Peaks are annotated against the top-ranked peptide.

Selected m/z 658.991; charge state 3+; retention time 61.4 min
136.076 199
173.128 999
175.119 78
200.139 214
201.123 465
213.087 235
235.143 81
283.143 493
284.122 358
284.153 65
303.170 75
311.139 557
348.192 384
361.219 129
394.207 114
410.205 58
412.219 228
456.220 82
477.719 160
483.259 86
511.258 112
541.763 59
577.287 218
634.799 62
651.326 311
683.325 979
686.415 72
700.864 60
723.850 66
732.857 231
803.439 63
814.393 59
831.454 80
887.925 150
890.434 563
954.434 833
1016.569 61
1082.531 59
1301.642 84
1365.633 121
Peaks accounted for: 136.076 -> imm(Y); 173.128 -> a2; 175.119 -> y1; 200.139 -> int AK; 201.123 -> b2; 213.087 -> int PD; 283.143 -> int FY-28; 284.122 -> int PDA; 311.139 -> int FY; 348.192 -> b3; 361.219 -> y3; 410.205 -> int FYV; 412.219 -> int PDAK; 477.719 -> y8(2+); 483.259 -> a4; 511.258 -> b4; 541.763 -> y9(2+); 577.287 -> y10(2+); 634.799 -> y11(2+); 651.326 -> y12-64(2+); 683.325 -> y12(2+); 700.864 -> y13-64(2+); 723.850 -> y13-18(2+); 732.857 -> y13(2+); 814.393 -> y14(2+); 887.925 -> y15(2+); 890.434 -> y8-64; 954.434 -> y8; 1082.531 -> y9; 1301.642 -> y12-64; 1365.633 -> y12
Top hit: SIFYVPDAKPSM(+15.99)FDVSR
P(correct): 99%
PTMs: oxidation on M12; Formula: C90H135N21O27S; Monoisotopic mass: 1973.9557 Da; Protein's organism: Bos taurus; Observed mass: 1973.951 Da; Residues whose order the peaks leave open: S1-I2, P10-D14, V15-S16

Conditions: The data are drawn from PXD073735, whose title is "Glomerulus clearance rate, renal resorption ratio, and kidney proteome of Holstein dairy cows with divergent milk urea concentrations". The biological source of the sample is Bos taurus. Sample conditions: strain: German Holstein; material: kidney cortex and medulla; medium: total mixed ration, 15% crude protein. Protein cleavage by trypsin. Run on Q Exactive HF.